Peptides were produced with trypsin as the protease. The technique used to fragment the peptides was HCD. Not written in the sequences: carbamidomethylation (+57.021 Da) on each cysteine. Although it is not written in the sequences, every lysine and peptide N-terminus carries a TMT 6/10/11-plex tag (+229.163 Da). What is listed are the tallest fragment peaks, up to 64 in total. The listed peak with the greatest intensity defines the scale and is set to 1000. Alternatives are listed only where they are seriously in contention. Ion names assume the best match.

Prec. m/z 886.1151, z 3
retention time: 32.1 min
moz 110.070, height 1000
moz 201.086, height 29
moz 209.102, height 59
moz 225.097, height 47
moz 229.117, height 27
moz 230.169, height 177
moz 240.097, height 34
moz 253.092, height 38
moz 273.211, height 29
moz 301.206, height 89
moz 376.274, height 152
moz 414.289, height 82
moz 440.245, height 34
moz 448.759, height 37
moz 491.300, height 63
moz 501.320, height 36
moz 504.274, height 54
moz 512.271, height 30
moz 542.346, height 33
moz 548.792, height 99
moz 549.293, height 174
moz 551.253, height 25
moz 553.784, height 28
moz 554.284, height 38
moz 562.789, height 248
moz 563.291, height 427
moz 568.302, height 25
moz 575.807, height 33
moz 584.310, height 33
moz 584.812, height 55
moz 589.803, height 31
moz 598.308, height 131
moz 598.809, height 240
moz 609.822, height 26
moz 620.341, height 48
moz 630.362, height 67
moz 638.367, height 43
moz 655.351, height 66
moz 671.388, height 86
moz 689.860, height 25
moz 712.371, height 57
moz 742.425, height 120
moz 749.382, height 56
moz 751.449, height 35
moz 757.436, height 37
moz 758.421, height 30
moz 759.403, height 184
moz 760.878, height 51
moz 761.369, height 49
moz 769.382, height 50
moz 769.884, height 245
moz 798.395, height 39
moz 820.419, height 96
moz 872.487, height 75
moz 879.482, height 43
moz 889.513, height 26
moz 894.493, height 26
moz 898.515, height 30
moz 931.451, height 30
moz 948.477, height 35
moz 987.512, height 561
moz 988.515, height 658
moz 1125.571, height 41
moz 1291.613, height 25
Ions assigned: no assignments
Suggested sequence: no reliable match
Precursor neutral mass: 2655.323 Da